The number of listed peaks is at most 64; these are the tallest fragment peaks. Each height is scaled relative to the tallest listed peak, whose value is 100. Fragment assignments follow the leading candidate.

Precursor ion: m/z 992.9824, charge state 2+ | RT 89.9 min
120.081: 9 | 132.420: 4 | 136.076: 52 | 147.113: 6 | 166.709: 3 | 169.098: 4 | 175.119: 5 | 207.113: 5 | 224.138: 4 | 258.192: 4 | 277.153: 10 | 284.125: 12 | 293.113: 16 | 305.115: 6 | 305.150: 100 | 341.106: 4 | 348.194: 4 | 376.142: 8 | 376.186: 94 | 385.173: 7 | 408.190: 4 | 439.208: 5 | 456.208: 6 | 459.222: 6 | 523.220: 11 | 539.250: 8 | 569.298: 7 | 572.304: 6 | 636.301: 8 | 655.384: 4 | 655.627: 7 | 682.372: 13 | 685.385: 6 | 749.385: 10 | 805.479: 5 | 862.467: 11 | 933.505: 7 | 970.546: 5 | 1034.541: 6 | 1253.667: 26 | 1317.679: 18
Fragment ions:
147.113: y1
408.190: y3
523.220: y4
636.301: y5
749.385: y6
862.467: y7
933.505: y8
1317.679: y12
305.150: b2
376.186: b3
539.250: b4
459.222: y4-CH4SO
572.304: y5-CH4SO
685.385: y6-CH4SO
1253.667: y12-CH4SO
277.153: a2
348.194: a3
169.098: PA internal
284.125: PAD internal
293.113: YE internal
385.173: PADT internal
456.208: PADTA internal
136.076: imm. Y
Rank 1: [Formyl]-LYAYEPADTALLLDNM[Oxidation]K - 90%
Elemental formula: C89H137N19O30S
Monoisotopic mass: 1983.9499 Da
Error: +0.2 ppm
Cleavages seen: 11 of 16
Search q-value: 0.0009
Protein match: Anterior gradient protein 2 homolog (AGR2, O95994)
Residues: 149-165
Observed mass: 1983.950 Da
Order taken from the database: L1-Y2, P6-T9, N15-M16

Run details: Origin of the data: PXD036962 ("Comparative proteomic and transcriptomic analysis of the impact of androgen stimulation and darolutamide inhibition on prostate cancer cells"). Sample species: Homo sapiens. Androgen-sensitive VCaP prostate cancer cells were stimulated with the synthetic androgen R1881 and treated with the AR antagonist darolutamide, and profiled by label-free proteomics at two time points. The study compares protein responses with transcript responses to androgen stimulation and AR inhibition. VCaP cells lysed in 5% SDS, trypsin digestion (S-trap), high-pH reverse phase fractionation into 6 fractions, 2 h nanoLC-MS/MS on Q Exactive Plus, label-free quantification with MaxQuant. Sample details: strain: VCaP; material: prostate cancer cell line. Proteolysis was carried out with trypsin. Acquisition: HCD on Q Exactive Plus.